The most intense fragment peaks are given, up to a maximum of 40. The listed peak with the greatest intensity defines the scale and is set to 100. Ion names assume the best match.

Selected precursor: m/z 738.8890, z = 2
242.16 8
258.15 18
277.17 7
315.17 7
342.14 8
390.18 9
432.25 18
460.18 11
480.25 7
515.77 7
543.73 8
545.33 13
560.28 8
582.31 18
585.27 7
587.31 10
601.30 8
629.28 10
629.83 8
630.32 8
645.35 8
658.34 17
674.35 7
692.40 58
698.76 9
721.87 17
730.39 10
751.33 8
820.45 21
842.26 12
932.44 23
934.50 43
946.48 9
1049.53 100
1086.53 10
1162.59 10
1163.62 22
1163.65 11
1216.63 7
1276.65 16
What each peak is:
  432.25 y4
  545.33 y5 +I
  692.40 y6 +F
  820.45 y7 +Q
  934.50 y8 +N
  1049.53 y9 +D
  1162.59 y10 +L
  1276.65 y11 +N
  315.17 b3 +SLN
  932.44 b8
  629.83 y11-H2O++
  630.32 y11-NH3++
  730.39 p-NH3++
  390.18 int. NQF
Putative peptide: SLNLDNQFIGVEK
ID confidence: firm, 99%
Also possible: none
Mods: none
Theoretical neutral mass: 1475.7620 Da
Matched intensity: 56%
Backbone bonds with an ion: 8 of 12
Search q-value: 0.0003
From protein: 60S ribosomal protein L5, putative (PBK173_000244100, A0A113RU95)
Precursor neutral mass: 1475.763 Da
Residues whose order the peaks leave open: S1-L2, G10-K13

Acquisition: The proteins had been digested by trypsin.